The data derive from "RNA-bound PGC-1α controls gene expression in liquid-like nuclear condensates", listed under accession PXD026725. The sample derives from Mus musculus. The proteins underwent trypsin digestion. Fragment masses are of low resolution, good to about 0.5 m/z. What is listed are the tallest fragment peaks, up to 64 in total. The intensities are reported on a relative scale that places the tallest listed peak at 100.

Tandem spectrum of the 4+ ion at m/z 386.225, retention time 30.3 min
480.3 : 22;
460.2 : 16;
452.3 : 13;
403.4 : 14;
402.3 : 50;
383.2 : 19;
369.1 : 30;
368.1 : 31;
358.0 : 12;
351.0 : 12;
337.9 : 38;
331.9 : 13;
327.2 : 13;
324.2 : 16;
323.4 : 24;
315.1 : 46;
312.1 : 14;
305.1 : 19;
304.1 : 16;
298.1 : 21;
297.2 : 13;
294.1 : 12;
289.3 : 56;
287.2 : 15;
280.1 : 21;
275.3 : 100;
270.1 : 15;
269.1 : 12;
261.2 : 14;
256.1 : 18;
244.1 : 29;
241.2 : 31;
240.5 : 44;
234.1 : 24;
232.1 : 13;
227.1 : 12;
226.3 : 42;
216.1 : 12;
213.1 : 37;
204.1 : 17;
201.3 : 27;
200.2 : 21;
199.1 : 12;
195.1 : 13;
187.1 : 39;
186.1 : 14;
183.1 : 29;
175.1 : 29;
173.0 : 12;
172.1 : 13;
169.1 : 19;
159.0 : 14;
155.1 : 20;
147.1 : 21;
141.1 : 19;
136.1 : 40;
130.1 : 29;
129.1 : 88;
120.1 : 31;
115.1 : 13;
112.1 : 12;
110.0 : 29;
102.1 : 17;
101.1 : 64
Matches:
- GAPERPPPPKLPASK - 0.99
Modified residues: none | Elemental formula: C70H116N20O19 | Theoretical neutral mass: 1540.8726 Da | Share of listed intensity explained: 20% | Bonds covered: 6 of 14 | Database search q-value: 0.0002 | Observed mass: 1540.871 Da | Residues whose order the peaks leave open: G1-A2, E4-L11
Peak annotations:
129.1 b2
101.1 a2
402.3 y4
226.3 b3
234.1 y2
147.1 y1
305.1 y3
403.4 y4 M+1